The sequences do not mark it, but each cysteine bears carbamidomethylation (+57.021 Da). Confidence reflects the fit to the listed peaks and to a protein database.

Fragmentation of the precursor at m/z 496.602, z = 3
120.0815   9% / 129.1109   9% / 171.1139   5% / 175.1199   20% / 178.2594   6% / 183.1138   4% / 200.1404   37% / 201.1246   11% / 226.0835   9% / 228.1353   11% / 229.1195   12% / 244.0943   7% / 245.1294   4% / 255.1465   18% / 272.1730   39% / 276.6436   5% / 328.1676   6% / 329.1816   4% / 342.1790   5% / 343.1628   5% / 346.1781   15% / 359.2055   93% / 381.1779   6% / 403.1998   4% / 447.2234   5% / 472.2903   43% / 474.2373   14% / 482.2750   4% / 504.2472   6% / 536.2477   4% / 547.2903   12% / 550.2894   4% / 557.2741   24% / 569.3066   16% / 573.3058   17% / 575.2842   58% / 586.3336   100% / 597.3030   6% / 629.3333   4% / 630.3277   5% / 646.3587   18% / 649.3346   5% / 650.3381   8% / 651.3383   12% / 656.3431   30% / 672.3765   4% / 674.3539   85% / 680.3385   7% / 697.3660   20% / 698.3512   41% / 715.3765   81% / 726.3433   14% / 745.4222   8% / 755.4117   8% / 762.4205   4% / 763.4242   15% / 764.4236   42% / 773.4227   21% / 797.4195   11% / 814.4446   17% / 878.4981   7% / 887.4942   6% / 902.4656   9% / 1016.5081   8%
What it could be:
1. TPFTGAVVENLSPR - 0.98
Chemical formula: C66H106N18O21; Monoisotopic mass: 1486.7780 Da; Bond coverage: 11 of 13; Protein match: Serine protease DO-like protein (degPch3, Q2K9I4); Position in protein: 340-353; Neutral mass: 1486.784 Da; Stretches of unproven order: T1-F3
Ions assigned: 120.0815 immonium F, 171.1139 a2, 175.1199 y1, 183.1138 internal-LS-H2O, 201.1246 internal-LS, 226.0835 internal-EN-H2O, 228.1353 y4-NH3 2+, 229.1195 internal-VE, 244.0943 internal-EN, 245.1294 internal-PF, 255.1465 y2-NH3, 272.1730 y2, 328.1676 b3-H2O, 329.1816 internal-TGAV, 342.1790 y3-NH3, 343.1628 internal-VEN, 346.1781 b3, 359.2055 y3, 403.1998 internal-PFTG, 447.2234 b4, 472.2903 y4, 474.2373 internal-PFTGA, 504.2472 b5, 547.2903 a6, 557.2741 b6-H2O, 569.3066 y5-NH3, 573.3058 internal-PFTGAV, 575.2842 b6, 586.3336 y5, 646.3587 a7, 656.3431 b7-H2O, 674.3539 b7, 697.3660 y6-H2O, 698.3512 y6-NH3, 715.3765 y6, 745.4222 a8, 755.4117 b8-H2O, 773.4227 b8, 797.4195 y7-NH3, 814.4446 y7, 902.4656 b9, 1016.5081 b10

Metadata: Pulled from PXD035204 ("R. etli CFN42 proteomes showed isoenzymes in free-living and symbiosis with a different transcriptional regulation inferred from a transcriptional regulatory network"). Derived from Rhizobium etli CFN 42. The digest was prepared with trypsin. Acquisition: HCD on LTQ.